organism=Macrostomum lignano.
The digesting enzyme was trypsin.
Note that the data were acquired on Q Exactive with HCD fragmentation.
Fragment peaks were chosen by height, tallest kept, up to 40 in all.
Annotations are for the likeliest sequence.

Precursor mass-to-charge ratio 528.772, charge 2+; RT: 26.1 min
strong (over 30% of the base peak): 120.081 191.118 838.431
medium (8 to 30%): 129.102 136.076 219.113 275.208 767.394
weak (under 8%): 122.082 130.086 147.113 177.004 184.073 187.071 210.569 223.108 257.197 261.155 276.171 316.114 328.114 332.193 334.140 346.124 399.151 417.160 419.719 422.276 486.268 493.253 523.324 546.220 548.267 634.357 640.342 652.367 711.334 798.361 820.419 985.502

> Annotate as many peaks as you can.
147.11 y1, 275.21 y2, 422.28 y3, 523.32 y4, 652.37 y5, 767.39 y6, 838.43 y7, 419.72 y7 2+, 985.50 y8, 493.25 y8 2+, 219.11 b2, 129.10 y1-H2O, 130.09 y1-NH3, 257.20 y2-H2O, 634.36 y5-H2O, 820.42 y7-H2O, 191.12 a2, 187.07 int(AD), 276.17 int(FK), 316.11 int(ADE), 328.11 int(DET-H2O), 334.14 int(FAD), 346.12 int(DET), 417.16 int(ADET), 120.08 imm F

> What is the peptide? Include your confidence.
AFADETFKK, probability 99%